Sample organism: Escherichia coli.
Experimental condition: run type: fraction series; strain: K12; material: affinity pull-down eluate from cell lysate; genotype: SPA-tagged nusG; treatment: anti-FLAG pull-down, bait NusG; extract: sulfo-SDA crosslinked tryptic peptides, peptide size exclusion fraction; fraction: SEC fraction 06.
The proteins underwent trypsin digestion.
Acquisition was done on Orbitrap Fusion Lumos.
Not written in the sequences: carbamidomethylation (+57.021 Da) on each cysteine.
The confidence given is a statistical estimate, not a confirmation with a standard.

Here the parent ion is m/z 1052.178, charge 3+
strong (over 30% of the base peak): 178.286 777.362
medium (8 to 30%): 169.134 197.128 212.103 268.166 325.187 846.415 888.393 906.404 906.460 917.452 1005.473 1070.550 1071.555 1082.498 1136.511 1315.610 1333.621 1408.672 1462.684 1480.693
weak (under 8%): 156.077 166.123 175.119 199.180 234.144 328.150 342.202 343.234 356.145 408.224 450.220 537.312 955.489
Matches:
  LIDYGFHAPTMSFPVAGTLMVEPTESESK (confidence 90%)
Modified residues: none
Species: Escherichia coli
Residues the ladder does not order: L1-D3, Y4-H7, P9-S12, P14-L19, P23-E25, S26-E27, S28-K29
Annotation:
internal PV-CO: 169.134
internal PV: 197.128
a2: 199.180
y2: 234.144
internal PVA: 268.166
internal PVAG: 325.187
internal EPT: 328.150
b3: 342.202
y4: 450.220
y7: 777.362
b7: 846.415
y8-H2O: 888.393
y8: 906.404
b8: 917.452
y9: 1005.473
y10: 1136.511
b12-H2O: 1315.610
b12: 1333.621
b13-H2O: 1462.684
b13: 1480.693